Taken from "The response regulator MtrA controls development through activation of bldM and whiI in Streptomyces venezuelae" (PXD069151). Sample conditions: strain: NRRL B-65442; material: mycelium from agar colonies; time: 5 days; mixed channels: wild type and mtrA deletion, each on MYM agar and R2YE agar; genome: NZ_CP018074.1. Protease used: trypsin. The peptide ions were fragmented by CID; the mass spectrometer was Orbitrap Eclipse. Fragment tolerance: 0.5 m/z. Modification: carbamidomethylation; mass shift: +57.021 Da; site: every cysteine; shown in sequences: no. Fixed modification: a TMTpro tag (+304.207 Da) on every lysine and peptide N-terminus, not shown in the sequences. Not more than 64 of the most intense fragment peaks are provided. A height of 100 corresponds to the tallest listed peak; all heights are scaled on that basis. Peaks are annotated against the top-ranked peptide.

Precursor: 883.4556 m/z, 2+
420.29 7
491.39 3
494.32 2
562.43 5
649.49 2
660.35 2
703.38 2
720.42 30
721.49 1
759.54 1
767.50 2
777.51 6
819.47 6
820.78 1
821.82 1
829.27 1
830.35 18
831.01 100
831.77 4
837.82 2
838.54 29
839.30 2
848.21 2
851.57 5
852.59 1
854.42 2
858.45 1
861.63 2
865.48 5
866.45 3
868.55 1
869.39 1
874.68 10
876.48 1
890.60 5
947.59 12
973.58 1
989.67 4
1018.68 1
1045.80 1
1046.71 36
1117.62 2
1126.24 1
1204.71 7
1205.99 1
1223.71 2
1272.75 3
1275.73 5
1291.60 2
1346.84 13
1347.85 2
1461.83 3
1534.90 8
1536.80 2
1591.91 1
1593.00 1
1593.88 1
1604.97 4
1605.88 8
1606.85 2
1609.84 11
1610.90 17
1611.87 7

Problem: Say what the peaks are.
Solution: 494.32: y4, 720.42: y6, 819.47: y7, 890.60: y8, 989.67: y9, 1204.71: y11, 1275.73: y12, 1346.84: y13, 420.29: b1, 491.39: b2, 562.43: b3, 777.51: b5, 947.59: b7, 1046.71: b8, 1272.75: b10, 1534.90: b12, 1591.91: b13, 874.68: prec-H2O²⁺, 721.49: y6 13C, 1347.85: y13 13C

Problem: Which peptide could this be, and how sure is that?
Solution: DAASQVAVPEFDGR
Confidence: 0.99
Close rivals: none found

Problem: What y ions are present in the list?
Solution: y4, y6, y7, y8, y9, y11, y12 and y13.

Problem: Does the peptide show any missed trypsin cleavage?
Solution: There are none.

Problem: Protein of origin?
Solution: Cobaltochelatase subunit CobN (DEJ46_20610, A0A5P2AWD5), residues 294 to 307; number of other genes with the same peptide: 1.